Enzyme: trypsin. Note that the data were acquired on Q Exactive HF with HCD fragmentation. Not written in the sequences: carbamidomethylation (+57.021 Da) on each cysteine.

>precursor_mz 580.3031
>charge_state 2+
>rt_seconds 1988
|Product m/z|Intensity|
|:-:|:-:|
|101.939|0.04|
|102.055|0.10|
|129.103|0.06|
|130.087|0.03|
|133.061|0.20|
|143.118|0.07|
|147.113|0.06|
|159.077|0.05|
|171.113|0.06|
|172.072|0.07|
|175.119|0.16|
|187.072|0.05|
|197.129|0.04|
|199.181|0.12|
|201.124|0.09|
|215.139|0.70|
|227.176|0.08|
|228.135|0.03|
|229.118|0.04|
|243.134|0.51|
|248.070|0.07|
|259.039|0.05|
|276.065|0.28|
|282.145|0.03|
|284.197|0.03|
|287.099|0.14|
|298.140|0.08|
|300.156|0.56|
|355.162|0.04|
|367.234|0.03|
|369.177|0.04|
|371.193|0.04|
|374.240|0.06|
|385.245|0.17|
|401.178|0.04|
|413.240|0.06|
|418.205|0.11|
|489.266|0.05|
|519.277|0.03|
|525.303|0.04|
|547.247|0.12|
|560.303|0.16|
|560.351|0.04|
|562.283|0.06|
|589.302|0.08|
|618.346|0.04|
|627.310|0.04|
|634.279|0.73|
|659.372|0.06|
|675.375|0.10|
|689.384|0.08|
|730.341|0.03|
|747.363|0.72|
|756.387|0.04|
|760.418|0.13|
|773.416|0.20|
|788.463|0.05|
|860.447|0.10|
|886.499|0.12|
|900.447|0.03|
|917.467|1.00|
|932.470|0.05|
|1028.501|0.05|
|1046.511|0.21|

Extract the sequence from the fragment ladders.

Precursor m/z 580.3031 at 2+ works out to 1158.592 Da neutral mass.

y ions in order from the C-terminus, measured from water plus a proton (19.018):
y1 175.119: +156.101 = R
y3 418.205: +243.086 = maybe D + Q, or E + N, or G + W; order not shown
y4 547.247: +129.042 = E
y5 634.279: +87.032 = S
y6 747.363: +113.084 = L/I
y7 860.447: +113.084 = L/I
y8 917.467: +57.020 = G
y9 1046.511: +129.044 = E
Gap from the last y ion to MH+: 113.09 = L/I

Take a proton (1.007) as the start and read the b series from the N-terminus:
b2 243.134: +242.127 = maybe E + L/I, or K + N; order not shown
b3 300.156: +57.022 = G
b4 413.240: +113.084 = L/I

So far the sequence reads LEGLLSE[gap 243.086]R, with masses in place of the unread parts. L is written for L/I.

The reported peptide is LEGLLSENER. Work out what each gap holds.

NE accounts for the 243.086 gap (calc. 243.086).
Whole peptide: calculated 1158.588 Da, measured 1158.592.

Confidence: 99%
Peak annotations:
ion	m/z
imm. E	102.06
int(GL-CO)	143.12
int(EG-CO)	159.08
int(GL)	171.11
y(1)	175.12
int(EG)	187.07
int(LL-CO)	199.18
int(LS)	201.12
a(2)	215.14
int(LL)	227.18
b(2)	243.13
b(3)-H2O	282.15
int(GLL)	284.20
b(3)	300.16
a(4)	385.25
y(3)-NH3	401.18
b(4)	413.24
y(3)	418.21
y(4)	547.25
y(5)	634.28
y(6)-NH3	730.34
y(6)	747.36
y(7)	860.45
y(8)-NH3	900.45
y(8)	917.47
y(9)-H2O	1028.50
y(9)	1046.51
Another precursor seems to contribute: DCINVADNIK, 2+, precursor 581.28. Ions: y(1) 147.11, b(2) 276.07, y(3) 374.24, y(4) 489.27, y(5) 560.30, y(6) 659.37, y(7) 773.42, y(8) 886.50